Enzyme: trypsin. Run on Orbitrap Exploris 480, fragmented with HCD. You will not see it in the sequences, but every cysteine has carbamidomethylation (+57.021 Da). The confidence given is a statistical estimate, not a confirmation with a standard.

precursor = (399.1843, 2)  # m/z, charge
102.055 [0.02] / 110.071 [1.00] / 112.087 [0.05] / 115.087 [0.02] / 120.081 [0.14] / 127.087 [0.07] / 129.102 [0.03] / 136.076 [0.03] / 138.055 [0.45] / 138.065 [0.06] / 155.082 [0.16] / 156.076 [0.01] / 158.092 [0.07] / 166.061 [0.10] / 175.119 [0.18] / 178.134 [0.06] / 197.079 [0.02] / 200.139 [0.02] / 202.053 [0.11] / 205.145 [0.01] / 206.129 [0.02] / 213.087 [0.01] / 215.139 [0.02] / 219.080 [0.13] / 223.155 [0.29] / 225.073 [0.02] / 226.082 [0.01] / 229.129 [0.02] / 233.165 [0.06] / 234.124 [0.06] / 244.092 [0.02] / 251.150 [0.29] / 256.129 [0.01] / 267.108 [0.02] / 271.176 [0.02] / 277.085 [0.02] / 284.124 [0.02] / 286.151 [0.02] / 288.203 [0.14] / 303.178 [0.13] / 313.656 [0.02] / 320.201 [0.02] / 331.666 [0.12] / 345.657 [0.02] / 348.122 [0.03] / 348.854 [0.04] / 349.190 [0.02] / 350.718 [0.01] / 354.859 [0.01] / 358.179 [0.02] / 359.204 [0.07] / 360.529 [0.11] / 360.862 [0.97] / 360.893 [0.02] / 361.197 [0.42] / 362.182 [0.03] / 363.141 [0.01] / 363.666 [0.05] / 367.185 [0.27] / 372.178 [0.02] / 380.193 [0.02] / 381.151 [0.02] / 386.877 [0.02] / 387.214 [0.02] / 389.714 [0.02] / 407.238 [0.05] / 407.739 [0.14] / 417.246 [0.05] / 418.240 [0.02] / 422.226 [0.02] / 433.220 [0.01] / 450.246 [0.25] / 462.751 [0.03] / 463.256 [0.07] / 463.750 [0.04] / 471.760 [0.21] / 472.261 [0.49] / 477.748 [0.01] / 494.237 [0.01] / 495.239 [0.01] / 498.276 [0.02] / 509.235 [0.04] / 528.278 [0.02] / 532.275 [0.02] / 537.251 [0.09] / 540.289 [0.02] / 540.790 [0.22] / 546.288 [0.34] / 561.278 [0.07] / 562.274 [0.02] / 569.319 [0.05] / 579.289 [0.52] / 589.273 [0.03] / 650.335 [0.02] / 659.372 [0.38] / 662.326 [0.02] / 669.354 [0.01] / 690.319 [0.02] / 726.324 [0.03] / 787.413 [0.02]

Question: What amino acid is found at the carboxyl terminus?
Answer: R = arginine.

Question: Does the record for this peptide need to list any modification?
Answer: Yes, the peptide bears oxidation on M2.

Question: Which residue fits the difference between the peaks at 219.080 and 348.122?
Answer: Observed 129.042, residue mass 129.043, matched to glutamate (E).

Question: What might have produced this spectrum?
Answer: AM(+15.99)EFGAR
Estimated probability: 98%

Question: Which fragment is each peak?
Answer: 579.289 (y5), 367.185 (parent-CH4SO++), 450.246 (y4), 175.119 (y1), 155.082 (b2-CH4SO), 120.081 (imm F), 303.178 (y3), 219.080 (b2), 331.666 (y6-CH4SO++), 561.278 (y5-H2O), 158.092 (y1-NH3), 363.666 (y6++), 112.087 (imm R-NH3), 348.122 (b3), 726.324 (y6), 286.151 (y3-NH3), 284.124 (b3-CH4SO), 102.055 (imm E), 662.326 (y6-CH4SO), 229.129 (y2-NH3), 433.220 (y4-NH3)

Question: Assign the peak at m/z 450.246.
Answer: Ion: y4. m/z: 450.246. Corresponds to the last 4 residues (FGAR), charge 1+.

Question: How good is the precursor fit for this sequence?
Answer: The theoretical m/z is 399.1842, which gives an error of +0.3 ppm.

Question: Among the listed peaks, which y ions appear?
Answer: y1, y3, y4, y5 and y6.

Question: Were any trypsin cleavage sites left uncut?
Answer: No missed sites.